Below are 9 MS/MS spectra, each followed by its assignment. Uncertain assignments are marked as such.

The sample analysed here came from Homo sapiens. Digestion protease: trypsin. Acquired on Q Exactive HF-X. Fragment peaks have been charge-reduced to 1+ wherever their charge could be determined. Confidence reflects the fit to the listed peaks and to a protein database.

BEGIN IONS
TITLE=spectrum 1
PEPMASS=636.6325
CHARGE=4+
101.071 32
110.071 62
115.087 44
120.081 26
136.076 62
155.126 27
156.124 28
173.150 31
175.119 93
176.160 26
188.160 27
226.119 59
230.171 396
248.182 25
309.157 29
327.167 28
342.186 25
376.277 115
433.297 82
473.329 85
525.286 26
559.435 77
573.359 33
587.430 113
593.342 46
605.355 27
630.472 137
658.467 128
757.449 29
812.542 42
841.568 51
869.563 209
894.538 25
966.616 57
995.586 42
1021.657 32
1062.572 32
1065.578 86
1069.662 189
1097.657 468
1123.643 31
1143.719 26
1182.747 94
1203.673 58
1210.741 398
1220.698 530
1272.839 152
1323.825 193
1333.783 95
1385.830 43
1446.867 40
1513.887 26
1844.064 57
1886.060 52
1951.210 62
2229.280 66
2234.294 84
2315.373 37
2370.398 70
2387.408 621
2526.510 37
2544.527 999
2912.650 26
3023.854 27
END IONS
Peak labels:
101.07: imm(Q)
136.08: imm(Y)
226.12: PQ internal
230.17: whole tag
309.16: PGGP internal
327.17: PQT internal
342.19: PML internal
376.28: y1
433.30: y2
559.44: a1
587.43: b1
630.47: a2
658.47: b2
812.54: b4
841.57: a5
869.56: b5
894.54: y6
966.62: b6
995.59: y7
1069.66: a7
1097.66: b7
1123.64: y8
1182.75: a8
1203.67: y9-NH3
1210.74: b8
1220.70: y9
1323.83: b9
1333.78: y10
1446.87: y11
1886.06: y16
Assignment: (tmt)-K(tmt)APGGPMLLPQTYGAR(me)GK(tmt) (85%)

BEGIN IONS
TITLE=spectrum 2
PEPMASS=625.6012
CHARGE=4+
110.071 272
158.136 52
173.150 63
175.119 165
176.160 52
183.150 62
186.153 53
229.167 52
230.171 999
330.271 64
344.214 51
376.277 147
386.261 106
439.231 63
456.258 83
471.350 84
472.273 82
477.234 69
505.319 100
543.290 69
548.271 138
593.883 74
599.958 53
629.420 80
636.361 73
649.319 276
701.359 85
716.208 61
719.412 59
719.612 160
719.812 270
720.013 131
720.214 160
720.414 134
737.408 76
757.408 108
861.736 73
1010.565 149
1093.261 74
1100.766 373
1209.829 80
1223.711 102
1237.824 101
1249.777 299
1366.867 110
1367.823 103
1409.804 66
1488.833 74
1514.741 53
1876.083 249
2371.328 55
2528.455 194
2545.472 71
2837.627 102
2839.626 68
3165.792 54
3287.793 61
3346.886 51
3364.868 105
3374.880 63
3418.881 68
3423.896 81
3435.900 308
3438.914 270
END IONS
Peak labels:
175.12: y1
230.17: whole tag
439.23: y4-NH3
456.26: y4
477.23: b2
543.29: y5
548.27: b3
649.32: b4
701.36: y7
1010.57: y10
1367.82: y11
1488.83: b10
Assignment: (tmt)-C(cam)SATPSAQVK(tmt)PIVSASPPSR at M+1 (90%)

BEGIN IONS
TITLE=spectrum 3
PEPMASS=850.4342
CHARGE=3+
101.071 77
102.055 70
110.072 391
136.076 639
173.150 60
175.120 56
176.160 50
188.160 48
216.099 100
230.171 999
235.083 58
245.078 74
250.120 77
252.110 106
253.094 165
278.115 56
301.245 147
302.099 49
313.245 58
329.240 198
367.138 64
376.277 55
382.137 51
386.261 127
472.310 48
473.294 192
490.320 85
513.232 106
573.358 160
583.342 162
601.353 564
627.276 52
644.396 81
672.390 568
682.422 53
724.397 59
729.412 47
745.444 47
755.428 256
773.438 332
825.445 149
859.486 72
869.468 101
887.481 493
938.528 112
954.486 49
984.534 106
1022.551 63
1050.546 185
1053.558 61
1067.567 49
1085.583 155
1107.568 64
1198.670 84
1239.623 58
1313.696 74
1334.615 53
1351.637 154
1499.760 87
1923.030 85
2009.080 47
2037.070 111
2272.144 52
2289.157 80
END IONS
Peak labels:
101.07: imm(Q)
102.06: imm(E)
110.07: imm(H)
136.08: imm(Y)
216.10: SQ internal
230.17: whole tag
245.08: ED internal
250.12: NY-CO internal
252.11: NH internal
253.09: HD internal
278.12: NY internal
301.25: a1
302.10: GED internal
329.24: b1
367.14: NHD internal
382.14: HDE internal
386.26: b2
472.31: K(tmt)N internal
473.29: b3
513.23: y4
573.36: a4
583.34: b4-H2O
601.35: b4
627.28: y5
644.40: a5
672.39: b5
724.40: K(tmt)NHD internal
745.44: a6
755.43: b6-H2O
773.44: b6
859.49: a7
869.47: b7-H2O
887.48: b7
984.53: y6
1022.55: a8
1050.55: b8
1067.57: y7-H2O
1085.58: y7
1107.57: b9
1198.67: y8
1313.70: y9
1334.62: b11-NH3
1351.64: b11
1499.76: y11
1923.03: b14
2009.08: a15
2037.07: b15
2272.14: b17-NH3
2289.16: b17
Assignment: (tmt)-VGSQATNYGEDLTK(tmt)NHDEL (99%)

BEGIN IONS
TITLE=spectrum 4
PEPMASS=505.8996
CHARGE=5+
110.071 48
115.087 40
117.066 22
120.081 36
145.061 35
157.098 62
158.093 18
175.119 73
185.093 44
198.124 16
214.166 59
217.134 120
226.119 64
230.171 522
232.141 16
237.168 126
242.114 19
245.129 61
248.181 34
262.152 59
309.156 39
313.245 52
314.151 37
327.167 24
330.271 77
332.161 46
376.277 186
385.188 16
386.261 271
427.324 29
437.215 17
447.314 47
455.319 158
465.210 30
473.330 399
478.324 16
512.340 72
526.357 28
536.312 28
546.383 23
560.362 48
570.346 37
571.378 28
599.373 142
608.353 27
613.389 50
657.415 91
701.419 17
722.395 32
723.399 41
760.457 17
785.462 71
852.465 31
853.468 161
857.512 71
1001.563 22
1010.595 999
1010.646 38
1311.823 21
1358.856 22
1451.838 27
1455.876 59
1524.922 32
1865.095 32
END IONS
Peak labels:
117.07: a2
120.08: imm(F)
145.06: b2
230.17: whole tag
237.17: y2^2
242.11: b3
309.16: PQT-H2O internal
314.15: PFS-H2O internal
327.17: PQT internal
332.16: PFS internal
376.28: y1
455.32: y2-H2O
473.33: y2
512.34: GPK(tmt) internal
526.36: APK(tmt) internal
560.36: y3
571.38: a4
599.37: b4
613.39: SAPK(tmt) internal
657.42: y4
857.51: PK(tmt)PFSA internal
1001.56: b8
1455.88: b10
1524.92: y10
Assignment: SGPK(tmt)PFSAPK(tmt)PQTSPSPK(tmt) (99%)

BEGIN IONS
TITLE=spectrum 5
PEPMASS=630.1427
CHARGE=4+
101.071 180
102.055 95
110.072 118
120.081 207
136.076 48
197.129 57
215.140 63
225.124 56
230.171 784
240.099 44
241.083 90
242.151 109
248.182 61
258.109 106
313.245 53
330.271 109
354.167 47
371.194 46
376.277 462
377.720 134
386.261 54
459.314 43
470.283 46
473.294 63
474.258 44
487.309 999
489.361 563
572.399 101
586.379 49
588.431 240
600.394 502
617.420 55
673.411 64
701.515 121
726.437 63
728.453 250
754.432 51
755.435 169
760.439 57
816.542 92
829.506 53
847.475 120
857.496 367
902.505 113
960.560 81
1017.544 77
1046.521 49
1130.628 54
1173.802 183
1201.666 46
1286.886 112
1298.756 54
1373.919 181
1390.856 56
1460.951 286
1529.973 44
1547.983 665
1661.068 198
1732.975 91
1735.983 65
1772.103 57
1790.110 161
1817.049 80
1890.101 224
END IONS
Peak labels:
101.07: imm(Q)
102.06: imm(E)
230.17: whole tag
240.10: QE-H2O internal
242.15: LQ internal
258.11: QE internal
330.27: a1
371.19: ELQ internal
376.28: y1
459.31: a2
470.28: b2-NH3
473.29: K(tmt)D internal
487.31: b2
489.36: y2
572.40: a3
586.38: IK(tmt)D internal
588.43: y3
600.39: b3
673.41: SIK(tmt)D internal
701.52: y4
728.45: b4
816.54: y5
829.51: a5
857.50: b5
1173.80: y6
1286.89: y7
1373.92: y8
1460.95: y9
1529.97: y10-H2O
1547.98: y10
1661.07: y11
1772.10: y12-H2O
1790.11: y12
1817.05: b12
Assignment: K(tmt)ELQELSSSIK(tmt)DLVLK(tmt) (55%); or (tmt)-KELQELSSSIK(tmt)DLVLK(tmt) (40%)
These differ only in where the modification sits.

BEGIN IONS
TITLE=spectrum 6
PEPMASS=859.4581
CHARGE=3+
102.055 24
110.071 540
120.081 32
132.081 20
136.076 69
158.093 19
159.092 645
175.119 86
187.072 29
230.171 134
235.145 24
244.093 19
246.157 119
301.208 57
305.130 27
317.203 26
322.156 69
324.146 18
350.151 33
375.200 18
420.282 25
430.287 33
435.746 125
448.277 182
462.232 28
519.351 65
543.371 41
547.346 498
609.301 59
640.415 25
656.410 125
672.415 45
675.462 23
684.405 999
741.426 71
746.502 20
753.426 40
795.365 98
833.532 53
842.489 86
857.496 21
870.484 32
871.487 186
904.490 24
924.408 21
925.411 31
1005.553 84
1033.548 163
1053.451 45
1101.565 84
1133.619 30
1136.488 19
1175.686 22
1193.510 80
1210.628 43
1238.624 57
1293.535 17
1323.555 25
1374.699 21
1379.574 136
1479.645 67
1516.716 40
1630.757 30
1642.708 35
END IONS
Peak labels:
102.06: imm(E)
110.07: imm(H)
136.08: imm(Y)
230.17: whole tag
317.20: b1
430.29: b2
543.37: b3
672.42: b4
675.46: y4
746.50: y5
833.53: y6
857.50: b6
1101.57: b8
1175.69: y9
1210.63: a9
1238.62: b9
1516.72: b11
1630.76: b12
Assignment: (tmt)-SLLEGQEDHYN(deam)NLSASK(tmt)VL (90%); or (tmt)-SLLEGQEDHYNN(deam)LSASK(tmt)VL (10%)
These differ only in where the modification sits.

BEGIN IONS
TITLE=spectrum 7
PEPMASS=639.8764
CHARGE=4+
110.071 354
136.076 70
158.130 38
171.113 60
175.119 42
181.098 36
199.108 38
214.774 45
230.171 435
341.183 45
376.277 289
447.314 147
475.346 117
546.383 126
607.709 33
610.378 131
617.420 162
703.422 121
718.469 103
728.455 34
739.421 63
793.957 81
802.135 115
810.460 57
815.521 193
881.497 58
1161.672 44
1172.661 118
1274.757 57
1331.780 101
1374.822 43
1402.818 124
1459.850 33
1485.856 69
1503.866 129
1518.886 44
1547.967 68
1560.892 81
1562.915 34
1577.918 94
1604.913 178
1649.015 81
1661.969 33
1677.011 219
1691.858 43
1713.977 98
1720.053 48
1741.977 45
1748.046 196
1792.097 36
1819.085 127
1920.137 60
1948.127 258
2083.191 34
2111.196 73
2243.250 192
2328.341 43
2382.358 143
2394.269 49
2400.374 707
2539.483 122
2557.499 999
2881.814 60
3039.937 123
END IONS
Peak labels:
110.07: imm(H)
230.17: whole tag
341.18: PTAA internal
376.28: y1
475.35: y2
546.38: y3
617.42: y4
718.47: y5
793.96: b11-H2O^2
815.52: y6
1161.67: b6
1274.76: b7
1331.78: b8
1374.82: a9
1402.82: b9
1485.86: b10-H2O
1503.87: b10
1604.91: b11
1713.98: a12
1741.98: b12
1792.10: y14-H2O
Assignment: K(tmt)EMEK(tmt)GLGATTHPTAAVK(tmt) (50%); or (tmt)-KEMEK(tmt)GLGATTHPTAAVK(tmt) (45%)
These differ only in where the modification sits.

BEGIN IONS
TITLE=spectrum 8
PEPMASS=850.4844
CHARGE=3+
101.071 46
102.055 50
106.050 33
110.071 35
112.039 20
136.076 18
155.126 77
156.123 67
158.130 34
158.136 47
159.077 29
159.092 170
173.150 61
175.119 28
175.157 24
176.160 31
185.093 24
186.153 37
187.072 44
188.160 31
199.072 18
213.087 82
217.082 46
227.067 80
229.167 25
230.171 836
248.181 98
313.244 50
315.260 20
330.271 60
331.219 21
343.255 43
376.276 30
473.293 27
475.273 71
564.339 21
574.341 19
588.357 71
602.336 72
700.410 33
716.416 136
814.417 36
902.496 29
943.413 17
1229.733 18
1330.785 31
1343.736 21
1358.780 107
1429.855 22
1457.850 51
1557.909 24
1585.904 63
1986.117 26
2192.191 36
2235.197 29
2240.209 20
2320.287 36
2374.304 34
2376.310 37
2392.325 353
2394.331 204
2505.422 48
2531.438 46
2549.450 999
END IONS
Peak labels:
102.06: imm(E)
230.17: whole tag
331.22: b1
376.28: y1
564.34: y3
1343.74: y8
1986.12: b11
2549.45: precursor
Assignment: (tmt)-TIEK(tmt)FEK(tmt)EAAEMGK(tmt) with a sodium ion in place of a proton (+21.982 Da) (unlocalised) (30%)

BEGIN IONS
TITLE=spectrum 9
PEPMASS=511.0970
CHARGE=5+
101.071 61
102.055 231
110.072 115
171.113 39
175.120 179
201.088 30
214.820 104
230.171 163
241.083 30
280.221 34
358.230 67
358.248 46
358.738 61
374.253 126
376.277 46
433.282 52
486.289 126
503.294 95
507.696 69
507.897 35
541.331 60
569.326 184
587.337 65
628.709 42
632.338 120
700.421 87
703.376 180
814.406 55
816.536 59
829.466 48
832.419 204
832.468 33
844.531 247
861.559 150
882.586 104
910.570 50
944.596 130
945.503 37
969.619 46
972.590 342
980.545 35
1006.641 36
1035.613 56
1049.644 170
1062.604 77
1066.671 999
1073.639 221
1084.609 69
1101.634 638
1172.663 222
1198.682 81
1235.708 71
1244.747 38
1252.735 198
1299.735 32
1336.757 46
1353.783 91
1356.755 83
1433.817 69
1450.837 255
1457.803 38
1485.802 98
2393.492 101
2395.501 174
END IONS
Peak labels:
101.07: imm(Q)
102.06: imm(E)
175.12: y1
230.17: whole tag
358.25: b2^2
433.28: y5-NH3^2
507.70: precursor-NH3^5
507.90: precursor-NH3^5 M+1
816.54: a3
844.53: b3
882.59: y5
944.60: a4
969.62: y6
972.59: b4
1049.64: y7-NH3
1062.60: b13^2
1066.67: y7
1073.64: a5
1084.61: b5-NH3
1101.63: b5
1198.68: b6
1235.71: y9-NH3
1252.74: y9
1299.74: b7
1336.76: y10-NH3
1353.78: y10
1356.76: b8
1433.82: y11-NH3
1450.84: y11
1457.80: a9
1485.80: b9
Assignment: (tmt)-K(tmt)QQ(deam)QEPTGEPSPK(tmt)RPR (65%); or (tmt)-K(tmt)Q(deam)QQEPTGEPSPK(tmt)RPR (30%)
These differ only in where the modification sits.